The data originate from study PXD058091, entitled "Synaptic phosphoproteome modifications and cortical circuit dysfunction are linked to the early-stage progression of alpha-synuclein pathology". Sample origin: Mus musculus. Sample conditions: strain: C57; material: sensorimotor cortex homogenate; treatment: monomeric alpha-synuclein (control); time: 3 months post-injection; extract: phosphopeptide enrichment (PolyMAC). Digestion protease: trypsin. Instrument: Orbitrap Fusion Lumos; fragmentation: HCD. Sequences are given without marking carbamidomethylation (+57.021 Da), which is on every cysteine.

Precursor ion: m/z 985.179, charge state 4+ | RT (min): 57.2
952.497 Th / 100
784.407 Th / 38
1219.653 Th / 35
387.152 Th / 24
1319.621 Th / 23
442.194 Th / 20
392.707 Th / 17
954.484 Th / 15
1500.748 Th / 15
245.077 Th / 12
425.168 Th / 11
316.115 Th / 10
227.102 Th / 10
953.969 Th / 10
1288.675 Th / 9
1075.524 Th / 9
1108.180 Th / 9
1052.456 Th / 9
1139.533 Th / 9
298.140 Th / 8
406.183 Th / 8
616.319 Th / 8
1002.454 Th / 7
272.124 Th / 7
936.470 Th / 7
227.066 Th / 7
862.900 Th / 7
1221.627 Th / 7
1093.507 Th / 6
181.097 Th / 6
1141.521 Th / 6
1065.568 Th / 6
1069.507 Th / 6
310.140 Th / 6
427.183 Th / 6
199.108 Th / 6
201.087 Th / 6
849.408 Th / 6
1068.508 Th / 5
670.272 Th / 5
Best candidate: AAEDMPEAEQDLERAPT(+79.97)PGGGHPDS(+79.97)PGLPAPAGQQQR (0.90)
Modifications: phosphorylation on T17 and phosphorylation on S25
Chemical formula: C157H247N49O64P2S
Monoisotopic mass: 3936.6775 Da
Matched intensity: 65%
Bond coverage: 7 of 36
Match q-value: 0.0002
Protein: Amyloid-beta A4 precursor protein-binding family A member 1 (Apba1, B2RUJ5)
Precursor neutral mass: 3936.687 Da
Residues the ladder does not order: A1-E3, M5-T17, P18-S25, P26-L28, P29-A30, P31-A32, G33-R37
Matched peaks:
952.497 Th / 100 = y9
784.407 Th / 38 = y7
1219.653 Th / 35 = y12
387.152 Th / 24 = b4
1319.621 Th / 23 = unknown
442.194 Th / 20 = unknown
392.707 Th / 17 = y7++
954.484 Th / 15 = unknown
1500.748 Th / 15 = y15-H3PO4
245.077 Th / 12 = int(ED)
425.168 Th / 11 = unknown
316.115 Th / 10 = int(AED)
227.102 Th / 10 = int(PE)
953.969 Th / 10 = unknown
1288.675 Th / 9 = y13-H3PO4
1075.524 Th / 9 = unknown
1108.180 Th / 9 = unknown
1052.456 Th / 9 = unknown
1139.533 Th / 9 = unknown
298.140 Th / 8 = int(PEA)
406.183 Th / 8 = int(PGGGH)
616.319 Th / 8 = y5
1002.454 Th / 7 = y20++
272.124 Th / 7 = b3
936.470 Th / 7 = unknown
227.066 Th / 7 = int(ED-H2O)
862.900 Th / 7 = unknown
1221.627 Th / 7 = unknown
1093.507 Th / 6 = unknown
181.097 Th / 6 = unknown
1141.521 Th / 6 = unknown
1065.568 Th / 6 = unknown
1069.507 Th / 6 = unknown
310.140 Th / 6 = unknown
427.183 Th / 6 = int(PEAE)
199.108 Th / 6 = int(PE-CO)
201.087 Th / 6 = int(AE)
849.408 Th / 6 = unknown
1068.508 Th / 5 = unknown
670.272 Th / 5 = int(PEAEQD)